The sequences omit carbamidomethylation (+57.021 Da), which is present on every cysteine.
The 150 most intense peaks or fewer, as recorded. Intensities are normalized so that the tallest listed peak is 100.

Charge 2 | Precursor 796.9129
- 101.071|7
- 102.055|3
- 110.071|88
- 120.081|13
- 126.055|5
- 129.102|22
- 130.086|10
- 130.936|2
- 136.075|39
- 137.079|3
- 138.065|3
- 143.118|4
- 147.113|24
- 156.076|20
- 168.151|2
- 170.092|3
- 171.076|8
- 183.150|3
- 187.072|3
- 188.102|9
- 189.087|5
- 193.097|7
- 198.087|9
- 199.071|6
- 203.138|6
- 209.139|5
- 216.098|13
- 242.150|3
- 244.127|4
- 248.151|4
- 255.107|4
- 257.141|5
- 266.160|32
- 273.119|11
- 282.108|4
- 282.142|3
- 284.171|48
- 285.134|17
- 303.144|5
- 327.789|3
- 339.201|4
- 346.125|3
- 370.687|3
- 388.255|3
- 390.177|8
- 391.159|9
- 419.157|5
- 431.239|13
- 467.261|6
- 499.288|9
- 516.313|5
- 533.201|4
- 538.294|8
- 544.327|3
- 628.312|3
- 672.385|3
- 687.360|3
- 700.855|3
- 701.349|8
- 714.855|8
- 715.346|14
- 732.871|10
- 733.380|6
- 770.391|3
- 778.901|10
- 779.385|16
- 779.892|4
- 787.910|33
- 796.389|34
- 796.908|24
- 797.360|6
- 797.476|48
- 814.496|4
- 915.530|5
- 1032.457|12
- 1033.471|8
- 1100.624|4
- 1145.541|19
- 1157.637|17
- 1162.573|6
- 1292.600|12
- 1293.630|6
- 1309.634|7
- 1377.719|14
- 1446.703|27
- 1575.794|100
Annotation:
mz,ion
147.113,y1
284.171,y2
431.239,y3
544.327,y4
672.385,y5
814.496,y6
915.530,y7
1100.624,y9
1157.637,y10
1377.719,y12
732.871,y13++
216.098,b2
273.119,b3
1162.573,b11
1309.634,b12
1446.703,b13
129.102,y1-H2O
130.086,y1-NH3
266.160,y2-H2O
198.087,b2-H2O
199.071,b2-NH3
255.107,b3-H2O
419.157,b4-NH3
533.201,b6-NH3
1032.457,b10-NH3
1145.541,b11-NH3
1292.600,b12-NH3
714.855,b13-H2O++
715.346,b13-NH3++
101.071,a1
188.102,a2
787.910,parent-H2O++
796.908,parent++
242.150,internal QI
257.141,internal FH-CO
285.134,internal FH
110.071,Imm-H
120.081,Imm-F
136.075,Imm-Y
137.079,Imm-Y isotope
Peptide call: QSGYGGQTK(+14.02)QIFHK
Confidence in the match: probable
PTMs: methylation on K9 | Formula: C71H109N21O21 | Precursor mass error: +0.3 ppm | Explained intensity: 59% | Cleavages seen: 12 of 13 | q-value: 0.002

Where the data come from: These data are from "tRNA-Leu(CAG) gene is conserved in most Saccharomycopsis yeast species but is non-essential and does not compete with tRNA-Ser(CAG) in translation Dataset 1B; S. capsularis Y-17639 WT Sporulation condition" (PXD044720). The sample analysed here came from Saccharomycopsis capsularis. The study asks whether the conserved tRNA-Leu(CAG) gene in Saccharomycopsis yeasts contributes to translation of CUG codons as leucine, particularly in sporulation genes. This dataset holds proteomic peak lists from wild-type S. capsularis grown under sporulation conditions, used to detect the amino acid at CUG codon sites. Sample conditions: strain: Y-17639; genotype: wild type; material: cells; medium: YM agar; time: 24 days; condition: sporulation. The digesting enzyme was trypsin. The mass spectrometer used for acquisition was Q Exactive. Fragment m/z values are singly charged equivalents where a charge could be assigned, and as recorded otherwise.